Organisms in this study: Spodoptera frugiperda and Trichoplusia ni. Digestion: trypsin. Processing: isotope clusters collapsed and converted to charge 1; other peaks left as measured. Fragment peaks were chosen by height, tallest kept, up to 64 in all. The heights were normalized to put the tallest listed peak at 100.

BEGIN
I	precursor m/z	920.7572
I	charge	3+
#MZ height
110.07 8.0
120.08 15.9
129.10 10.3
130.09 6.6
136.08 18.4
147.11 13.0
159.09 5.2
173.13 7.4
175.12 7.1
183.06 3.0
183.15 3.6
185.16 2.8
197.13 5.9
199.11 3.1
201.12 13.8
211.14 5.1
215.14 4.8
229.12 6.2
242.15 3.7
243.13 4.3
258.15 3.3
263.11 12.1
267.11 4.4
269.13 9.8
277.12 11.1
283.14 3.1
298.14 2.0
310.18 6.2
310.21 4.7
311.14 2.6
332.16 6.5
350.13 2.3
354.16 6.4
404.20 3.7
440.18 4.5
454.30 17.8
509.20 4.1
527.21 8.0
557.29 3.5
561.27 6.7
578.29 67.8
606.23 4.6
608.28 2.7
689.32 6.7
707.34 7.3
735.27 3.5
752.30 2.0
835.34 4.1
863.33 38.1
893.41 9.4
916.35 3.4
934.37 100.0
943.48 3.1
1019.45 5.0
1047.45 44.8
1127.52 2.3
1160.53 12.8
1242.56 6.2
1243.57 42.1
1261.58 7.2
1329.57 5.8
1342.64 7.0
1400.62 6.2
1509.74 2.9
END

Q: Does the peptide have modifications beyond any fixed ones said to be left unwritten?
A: Yes, namely acetylation on the N-terminus.

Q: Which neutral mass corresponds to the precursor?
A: 2759.250 Da, i.e. (m/z − 1.00728) × 3.

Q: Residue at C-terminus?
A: Lysine, K.

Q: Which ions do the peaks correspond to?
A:
* 147.11 = y1
* 310.18 = y2
* 578.29 = y5
* 707.34 = y6
* 893.41 = y7
* 1127.52 = y9
* 1329.57 = y11
* 1400.62 = y12
* 267.11 = b2
* 606.23 = b5
* 735.27 = b6
* 863.33 = b7
* 934.37 = b8
* 1047.45 = b9
* 1160.53 = b10
* 1261.58 = b11
* 129.10 = y1-H2O
* 130.09 = y1-NH3
* 561.27 = y5-NH3
* 689.32 = y6-H2O
* 916.35 = b8-H2O
* 1243.57 = b11-H2O
* 1342.64 = b12-H2O
* 835.34 = a7
* 1019.45 = a9
* 173.13 = internal TV-CO
* 197.13 = internal LT-H2O
* 201.12 = internal TV
* 215.14 = internal LT
* 258.15 = internal VAS
* 269.13 = internal PGN
* 350.13 = internal DSF
* 110.07 = imm H
* 120.08 = imm F
* 136.08 = imm Y
* 159.09 = imm W

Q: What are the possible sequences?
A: [Acetyl]-SHHSDEQALLTVASDSFWEPGNYK [99%]

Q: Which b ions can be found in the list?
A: b2, b5, b6, b7, b8, b9, b10 and b11.

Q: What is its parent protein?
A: Protein kinase C and casein kinase substrate in neurons protein 1 isoform X1 (LOC118270919, A0A9R0DRU4, Spodoptera frugiperda), residues 34 to 57 (not unique: other genes encoding it, 1).